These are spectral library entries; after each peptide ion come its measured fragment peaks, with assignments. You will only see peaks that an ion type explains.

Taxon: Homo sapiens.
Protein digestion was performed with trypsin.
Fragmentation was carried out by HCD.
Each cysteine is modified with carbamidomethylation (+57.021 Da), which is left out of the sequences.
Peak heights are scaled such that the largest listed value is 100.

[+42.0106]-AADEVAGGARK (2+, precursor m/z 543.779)
(102.055, 6) <imm. E>
(114.055, 12) <b1>
(129.066, 2) <int. AG>
(129.102, 13) <y1-H2O>
(130.086, 4) <y1-NH3>
(147.113, 4) <y1>
(159.076, 5) <int. AD-CO>
(167.082, 3) <b2-H2O>
(185.092, 22) <b2>
(187.071, 23) <int. AD>
(217.082, 3) <int. DE-CO>
(245.076, 29) <int. DE>
(272.124, 3) <a3>
(298.102, 4) <int. ADE-H2O>
(300.118, 40) <b3>
(316.113, 32) <int. ADE>
(329.702, 3) <y7++>
(344.145, 3) <int. DEV>
(385.218, 6) <y8-H2O++>
(394.224, 3) <y8++>
(401.165, 3) <a4>
(411.151, 2) <b4-H2O>
(415.182, 2) <int. ADEV>
(429.161, 33) <b4>
(431.271, 6) <y4>
(451.737, 5) <y9++>
(471.266, 3) <y5-NH3>
(487.256, 4) <y10++>
(488.293, 48) <y5>
(528.229, 6) <b5>
(559.330, 100) <y6>
(658.398, 46) <y7>
(769.427, 4) <y8-H2O>
(787.441, 21) <y8>
(902.466, 19) <y9>
(973.506, 7) <y10>
Probability correct: 99%

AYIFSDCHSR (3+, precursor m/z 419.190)
(110.072, 29) <imm. H>
(120.081, 69) <imm. F>
(133.043, 2) <imm. C(cam)>
(136.076, 100) <imm. Y>
(175.120, 17) <y1>
(207.113, 80) <a2>
(233.165, 24) <int. IF-CO>
(235.108, 26) <b2>
(261.160, 7) <int. IF>
(262.152, 7) <y2>
(399.210, 8) <y3>
(559.241, 17) <y4>
(674.267, 15) <y5>
(743.292, 5) <y6-H2O>
(744.268, 3) <y6-NH3>
(761.300, 44) <y6>
(908.373, 18) <y7>
Probability correct: 99%